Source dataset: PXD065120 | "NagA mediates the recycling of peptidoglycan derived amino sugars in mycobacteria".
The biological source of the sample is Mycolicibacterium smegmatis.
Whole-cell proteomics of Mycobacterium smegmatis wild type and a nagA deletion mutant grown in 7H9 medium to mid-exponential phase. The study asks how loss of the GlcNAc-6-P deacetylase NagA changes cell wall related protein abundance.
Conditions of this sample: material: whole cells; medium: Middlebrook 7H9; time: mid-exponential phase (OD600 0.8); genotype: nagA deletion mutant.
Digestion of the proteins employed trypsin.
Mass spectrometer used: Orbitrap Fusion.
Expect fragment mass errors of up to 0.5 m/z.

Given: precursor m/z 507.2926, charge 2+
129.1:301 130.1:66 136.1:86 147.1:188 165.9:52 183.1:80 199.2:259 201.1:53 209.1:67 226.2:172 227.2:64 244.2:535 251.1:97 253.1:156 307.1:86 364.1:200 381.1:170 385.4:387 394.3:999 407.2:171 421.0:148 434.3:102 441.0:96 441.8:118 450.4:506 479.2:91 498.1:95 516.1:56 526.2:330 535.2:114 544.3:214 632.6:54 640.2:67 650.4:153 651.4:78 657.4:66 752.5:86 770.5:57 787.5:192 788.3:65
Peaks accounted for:
mz,ion
147.1,y1
244.2,y2
407.2,y3
535.2,y4
650.4,y5
787.5,y6
394.3,y6 2+
364.1,b3
479.2,b4
434.3,b7 2+
129.1,y1-H2O
226.2,y2-H2O
209.1,b2-H2O
752.5,b6-H2O
199.2,a2
136.1,Y immonium
651.4,y5 iso1
788.3,y6 iso1
Peptide call: LLHDKYPK - 99%
Monoisotopic mass: 1012.5706 Da
Backbone bonds with an ion: 6 of 7
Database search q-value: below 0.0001
Measured neutral mass: 1012.571 Da